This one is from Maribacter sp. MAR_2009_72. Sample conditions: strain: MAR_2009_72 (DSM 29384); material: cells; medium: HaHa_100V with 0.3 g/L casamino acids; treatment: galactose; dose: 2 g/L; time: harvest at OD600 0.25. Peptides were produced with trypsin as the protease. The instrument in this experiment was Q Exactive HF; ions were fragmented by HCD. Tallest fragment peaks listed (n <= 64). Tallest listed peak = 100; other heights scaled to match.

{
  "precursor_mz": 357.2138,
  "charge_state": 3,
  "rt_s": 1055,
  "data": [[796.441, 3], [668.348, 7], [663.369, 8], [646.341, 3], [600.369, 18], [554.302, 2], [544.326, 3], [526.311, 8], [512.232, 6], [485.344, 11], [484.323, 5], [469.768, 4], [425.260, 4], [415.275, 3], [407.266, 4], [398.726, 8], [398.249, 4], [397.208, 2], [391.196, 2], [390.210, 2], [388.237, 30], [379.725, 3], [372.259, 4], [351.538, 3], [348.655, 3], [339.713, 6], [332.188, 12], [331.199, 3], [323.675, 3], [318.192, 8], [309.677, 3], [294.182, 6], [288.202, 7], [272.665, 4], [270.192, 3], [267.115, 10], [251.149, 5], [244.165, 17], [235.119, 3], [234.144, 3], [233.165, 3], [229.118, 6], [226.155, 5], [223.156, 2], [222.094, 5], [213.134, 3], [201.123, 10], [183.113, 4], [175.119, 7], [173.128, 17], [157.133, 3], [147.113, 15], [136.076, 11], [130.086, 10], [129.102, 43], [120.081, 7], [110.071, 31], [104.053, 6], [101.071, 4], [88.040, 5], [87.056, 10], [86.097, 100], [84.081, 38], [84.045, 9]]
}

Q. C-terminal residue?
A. K, lysine.

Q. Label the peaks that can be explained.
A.
y(1) +K 147.113
y(2) +F 294.182
y(3) +I 407.266
y(4) +H 544.326
y(4)²⁺ 272.665
b(2) +RL 270.192
b(3) +Q 398.249
b(4) +Q 526.311
b(5) +H 663.369
b(5)²⁺ 332.188
y(1)-H2O 129.102
y(1)-NH3 130.086
b(5)-NH3 646.341
b(5)-NH3²⁺ 323.675
b(6)-H2O²⁺ 379.725
precursor-NH3³⁺ 351.538
Q-NH3 immonium 84.045
K-NH3 immonium 84.081
L/I immonium 86.097
Q immonium 101.071
H immonium 110.071
F immonium 120.081

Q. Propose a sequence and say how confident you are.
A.
1. RLQQHIFK	confident

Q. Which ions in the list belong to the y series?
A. y1, y2, y3 and y4.

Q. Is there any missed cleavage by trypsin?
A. Missed after R1; count 1.

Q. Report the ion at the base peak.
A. At m/z 86.097: L/I immonium, corresponding to the immonium ion of leucine or isoleucine.

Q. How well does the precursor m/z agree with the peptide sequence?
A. Theoretical m/z = 357.2137, thus error = +0.3 ppm.